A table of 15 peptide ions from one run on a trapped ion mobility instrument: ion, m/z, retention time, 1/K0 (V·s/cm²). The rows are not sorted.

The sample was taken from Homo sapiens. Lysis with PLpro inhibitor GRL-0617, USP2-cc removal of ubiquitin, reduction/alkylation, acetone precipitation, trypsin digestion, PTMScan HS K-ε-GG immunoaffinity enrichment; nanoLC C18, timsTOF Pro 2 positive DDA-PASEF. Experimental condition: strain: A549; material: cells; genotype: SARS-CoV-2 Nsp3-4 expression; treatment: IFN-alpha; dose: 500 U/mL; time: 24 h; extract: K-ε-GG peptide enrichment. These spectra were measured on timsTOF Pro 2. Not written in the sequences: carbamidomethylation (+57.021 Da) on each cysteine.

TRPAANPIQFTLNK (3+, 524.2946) RT 32.6 min; 1/K0 = 0.789
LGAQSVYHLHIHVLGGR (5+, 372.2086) RT 32.4 min; 1/K0 = 0.714
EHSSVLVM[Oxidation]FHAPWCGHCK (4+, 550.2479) RT 34.8 min; 1/K0 = 0.783
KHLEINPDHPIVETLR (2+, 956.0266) RT 29.2 min; 1/K0 = 1.106
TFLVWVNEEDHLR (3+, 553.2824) RT 41.5 min; 1/K0 = 0.801
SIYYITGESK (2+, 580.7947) RT 29.7 min; 1/K0 = 0.852
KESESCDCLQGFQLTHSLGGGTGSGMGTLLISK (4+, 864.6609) RT 41.1 min; 1/K0 = 1.037
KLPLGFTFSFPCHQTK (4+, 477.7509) RT 40.3 min; 1/K0 = 0.728
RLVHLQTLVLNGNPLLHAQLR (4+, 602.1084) RT 39.9 min; 1/K0 = 0.892
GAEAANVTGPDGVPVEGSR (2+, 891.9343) RT 27.2 min; 1/K0 = 1.011
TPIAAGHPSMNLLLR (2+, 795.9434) RT 36.4 min; 1/K0 = 1.069
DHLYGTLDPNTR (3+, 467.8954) RT 27.1 min; 1/K0 = 0.744
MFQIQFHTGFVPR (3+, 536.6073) RT 40.8 min; 1/K0 = 0.830
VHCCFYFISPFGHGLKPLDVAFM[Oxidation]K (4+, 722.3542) RT 45.0 min; 1/K0 = 0.861
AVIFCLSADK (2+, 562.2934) RT 36.6 min; 1/K0 = 0.831